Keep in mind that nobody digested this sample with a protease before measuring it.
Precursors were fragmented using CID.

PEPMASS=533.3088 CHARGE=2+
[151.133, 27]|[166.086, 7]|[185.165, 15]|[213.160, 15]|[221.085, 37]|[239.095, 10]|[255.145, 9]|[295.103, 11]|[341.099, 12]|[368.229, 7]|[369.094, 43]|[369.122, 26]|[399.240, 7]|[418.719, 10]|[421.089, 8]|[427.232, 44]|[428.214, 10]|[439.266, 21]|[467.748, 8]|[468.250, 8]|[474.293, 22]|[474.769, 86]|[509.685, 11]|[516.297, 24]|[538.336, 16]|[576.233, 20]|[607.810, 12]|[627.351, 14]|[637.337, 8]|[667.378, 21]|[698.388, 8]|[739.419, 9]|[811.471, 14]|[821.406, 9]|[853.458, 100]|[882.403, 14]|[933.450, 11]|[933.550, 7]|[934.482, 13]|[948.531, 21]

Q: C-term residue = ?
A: V, that is, valine.

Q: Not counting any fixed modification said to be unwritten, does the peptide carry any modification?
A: None.

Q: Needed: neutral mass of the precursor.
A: From (m/z − 1.00728) × 2 we get 1064.603 Da.

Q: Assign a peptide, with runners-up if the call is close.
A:
1. VLWEVALHV | 99%

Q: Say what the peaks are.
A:
185.165 → a2
213.160 → b2
255.145 → y2
368.229 → y3
399.240 → b3
427.232 → y7++
439.266 → y4
474.769 → b8++
538.336 → y5
627.351 → b5
667.378 → y6
698.388 → b6
811.471 → b7
853.458 → y7
948.531 → b8

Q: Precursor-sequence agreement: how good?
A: Since the calculated m/z is 533.3082, the error works out to +1.1 ppm.